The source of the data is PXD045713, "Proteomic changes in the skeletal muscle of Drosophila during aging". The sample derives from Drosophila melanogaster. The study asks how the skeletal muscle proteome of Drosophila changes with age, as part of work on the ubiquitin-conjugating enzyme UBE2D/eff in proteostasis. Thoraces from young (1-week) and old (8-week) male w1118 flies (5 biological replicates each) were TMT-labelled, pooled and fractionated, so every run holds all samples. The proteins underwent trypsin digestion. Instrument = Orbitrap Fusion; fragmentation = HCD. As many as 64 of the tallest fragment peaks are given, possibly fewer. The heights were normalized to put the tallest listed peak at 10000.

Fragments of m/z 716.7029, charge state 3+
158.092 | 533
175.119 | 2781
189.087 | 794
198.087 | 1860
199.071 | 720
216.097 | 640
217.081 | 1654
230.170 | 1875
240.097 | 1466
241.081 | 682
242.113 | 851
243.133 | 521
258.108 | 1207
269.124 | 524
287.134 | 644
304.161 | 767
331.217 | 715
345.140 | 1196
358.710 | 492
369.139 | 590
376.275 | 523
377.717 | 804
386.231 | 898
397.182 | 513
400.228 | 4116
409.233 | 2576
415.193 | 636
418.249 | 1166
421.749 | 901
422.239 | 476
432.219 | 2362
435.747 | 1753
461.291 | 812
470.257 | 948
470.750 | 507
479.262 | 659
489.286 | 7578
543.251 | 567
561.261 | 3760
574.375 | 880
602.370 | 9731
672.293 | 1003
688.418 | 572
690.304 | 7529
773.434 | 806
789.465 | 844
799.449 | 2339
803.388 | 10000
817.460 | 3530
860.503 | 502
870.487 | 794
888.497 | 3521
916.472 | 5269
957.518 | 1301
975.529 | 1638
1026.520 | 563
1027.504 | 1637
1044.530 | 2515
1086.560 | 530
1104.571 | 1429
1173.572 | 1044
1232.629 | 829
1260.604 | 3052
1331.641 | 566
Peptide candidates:
  (tmt)-TSALNTASEQLIEEQER | 99%
Modified residues: a TMT 6/10/11-plex tag on the N-terminus
Molecular formula: C86[13C]4H151N24[15N]O35
Precursor error: -1.9 ppm
Bond coverage: 15 of 16
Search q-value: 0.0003
Protein match: Conserved oligomeric Golgi complex subunit 3 (Cog3, Q961G1)
Organism: Drosophila melanogaster
Order not shown by the fragments: N5-T6
Ion assignments:
y6 803.388
b4 602.370
b3 489.286
y5 690.304
y7 916.472
y4 561.261
b6 817.460
b7 888.497
y10 1260.604
y1 175.119
y8 1044.530
y3 432.219
b6-18 799.449
cleaved tag 230.170
int NT-18 198.087
int SE 217.081
b8 975.529
y8-17 1027.504
int EQ-18 240.097
b9 1104.571
b8-18 957.518
int EQ 258.108
int SEQ 345.140
b2 418.249
y9 1173.572
y5-18 672.293
a4 574.375
a6 789.465
b10 1232.629
a3 461.291
int SE-28 189.087
b7-18 870.487
y2 304.161
int SE-18 199.071
b1 331.217
y2-17 287.134
int NT 216.097
y3-17 415.193
y4-18 543.251
y11 1331.641
y8-18 1026.520
y1-17 158.092
b9-18 1086.560
int IE 243.133
a7 860.503